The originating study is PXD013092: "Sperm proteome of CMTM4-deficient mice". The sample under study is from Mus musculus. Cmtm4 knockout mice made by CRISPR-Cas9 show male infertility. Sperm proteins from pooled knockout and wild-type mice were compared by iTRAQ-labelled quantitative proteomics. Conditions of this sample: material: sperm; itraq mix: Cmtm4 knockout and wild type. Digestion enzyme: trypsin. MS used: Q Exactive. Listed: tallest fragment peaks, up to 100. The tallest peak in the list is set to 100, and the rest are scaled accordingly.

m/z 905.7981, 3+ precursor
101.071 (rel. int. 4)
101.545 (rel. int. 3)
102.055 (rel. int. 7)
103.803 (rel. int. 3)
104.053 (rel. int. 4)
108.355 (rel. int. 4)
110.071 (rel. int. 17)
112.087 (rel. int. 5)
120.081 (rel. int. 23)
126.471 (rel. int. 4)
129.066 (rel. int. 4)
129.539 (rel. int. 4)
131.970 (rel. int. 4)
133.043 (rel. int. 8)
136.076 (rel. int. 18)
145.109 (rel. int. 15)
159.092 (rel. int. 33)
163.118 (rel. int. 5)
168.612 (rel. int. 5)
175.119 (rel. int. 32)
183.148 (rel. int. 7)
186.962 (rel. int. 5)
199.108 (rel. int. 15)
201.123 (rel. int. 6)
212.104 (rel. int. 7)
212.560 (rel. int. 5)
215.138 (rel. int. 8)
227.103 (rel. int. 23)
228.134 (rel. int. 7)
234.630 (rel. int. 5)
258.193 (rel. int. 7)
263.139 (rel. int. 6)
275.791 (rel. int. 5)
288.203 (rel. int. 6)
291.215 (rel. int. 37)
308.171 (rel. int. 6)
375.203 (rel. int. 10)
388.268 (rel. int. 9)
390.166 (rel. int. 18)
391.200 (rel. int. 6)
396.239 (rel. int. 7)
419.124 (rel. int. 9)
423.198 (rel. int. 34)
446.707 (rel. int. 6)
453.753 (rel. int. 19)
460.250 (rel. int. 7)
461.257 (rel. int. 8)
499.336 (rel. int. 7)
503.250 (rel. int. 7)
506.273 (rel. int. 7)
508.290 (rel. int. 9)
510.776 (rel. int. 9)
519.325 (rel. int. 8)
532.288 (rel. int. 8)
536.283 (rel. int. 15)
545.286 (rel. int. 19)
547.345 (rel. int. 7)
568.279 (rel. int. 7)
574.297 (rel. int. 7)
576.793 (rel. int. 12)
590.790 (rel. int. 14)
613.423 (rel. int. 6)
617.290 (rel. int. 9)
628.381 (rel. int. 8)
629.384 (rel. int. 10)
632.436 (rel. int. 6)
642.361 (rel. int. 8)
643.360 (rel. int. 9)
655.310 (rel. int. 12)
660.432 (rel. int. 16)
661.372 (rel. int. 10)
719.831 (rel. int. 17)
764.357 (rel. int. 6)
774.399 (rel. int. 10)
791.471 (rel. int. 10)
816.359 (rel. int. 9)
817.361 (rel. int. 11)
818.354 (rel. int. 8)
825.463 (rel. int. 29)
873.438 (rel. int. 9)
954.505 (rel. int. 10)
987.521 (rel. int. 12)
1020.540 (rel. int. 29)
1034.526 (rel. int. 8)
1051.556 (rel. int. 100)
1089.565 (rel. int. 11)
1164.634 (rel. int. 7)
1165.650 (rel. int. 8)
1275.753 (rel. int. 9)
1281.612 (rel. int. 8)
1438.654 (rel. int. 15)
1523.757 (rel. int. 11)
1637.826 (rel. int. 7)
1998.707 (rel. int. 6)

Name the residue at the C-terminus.
R = arginine.

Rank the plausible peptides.
  [iTRAQ4plex]-RVFIMDNC[Carbamidomethyl]EELIPEYLNFIR [0.99]

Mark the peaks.
imm. E (102.055); imm. M (104.053); imm. R-NH3 (112.087); imm. F (120.081); imm. C(cam) (133.043); imm. Y (136.076); cleaved tag (145.109); y1 (175.119); y2 (288.203); internal LNF (375.203); internal PEY (390.166); internal YLN (391.200); b5 2+ (396.239); internal C[Carbamidomethyl]EE (419.124); b6 2+ (453.753); internal IPEY (503.250); b7 2+ (510.776); y4-NH3 (532.288); b3 (547.345); b8 2+ (590.790); internal PEYLN (617.290); a4 (632.436); b9 2+ (655.310); b4 (660.432); b10 2+ (719.831); internal PEYLNF (764.357); b5 (791.471); y6 (825.463); y7 (954.505); b7 (1020.540); y8-NH3 (1034.526); y8 (1051.556); y9 (1164.634); b10 (1438.654)

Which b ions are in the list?
b3, b4, b5, b6, b7, b8, b9 and b10.

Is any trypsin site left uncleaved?
1 skipped, after R1.

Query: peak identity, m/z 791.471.
m/z: 791.471 | Ion: b5 | Description: the first 5 residues (RVFIM), charge 1+

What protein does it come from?
Heat shock protein HSP 90-alpha (Hsp90aa1, P07901), residues 368 to 387.